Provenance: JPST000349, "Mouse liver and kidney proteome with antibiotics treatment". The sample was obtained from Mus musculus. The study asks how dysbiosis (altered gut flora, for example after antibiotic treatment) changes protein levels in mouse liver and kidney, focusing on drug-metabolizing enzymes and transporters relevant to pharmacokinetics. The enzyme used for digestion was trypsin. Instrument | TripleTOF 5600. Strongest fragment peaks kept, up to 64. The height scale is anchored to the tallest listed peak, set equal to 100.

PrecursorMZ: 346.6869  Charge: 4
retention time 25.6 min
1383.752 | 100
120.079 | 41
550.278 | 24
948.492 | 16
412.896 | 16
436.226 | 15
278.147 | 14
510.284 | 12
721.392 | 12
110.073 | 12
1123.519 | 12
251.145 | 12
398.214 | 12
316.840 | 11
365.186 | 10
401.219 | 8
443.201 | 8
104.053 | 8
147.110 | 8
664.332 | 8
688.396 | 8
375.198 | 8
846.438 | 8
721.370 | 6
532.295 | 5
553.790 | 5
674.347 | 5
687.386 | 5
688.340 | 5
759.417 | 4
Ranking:
1. FIHVSHLNASMK	99%
Modifications: none; Calculated mass: 1382.7129 Da; Explained intensity: 41%; Precursor neutral mass: 1382.718 Da
Marked peaks: y3 +SMK at 365.19; y4 +A at 436.23; y10^3 at 375.20; y11^3 +I at 412.90; b3 +FIH at 398.21; b6 +VSH at 721.37; b8 +LN at 948.49; b8^3 at 316.84; b9^2 +A at 510.28; b10^2 +S at 553.79; imm M at 104.05; imm H at 110.07; imm F at 120.08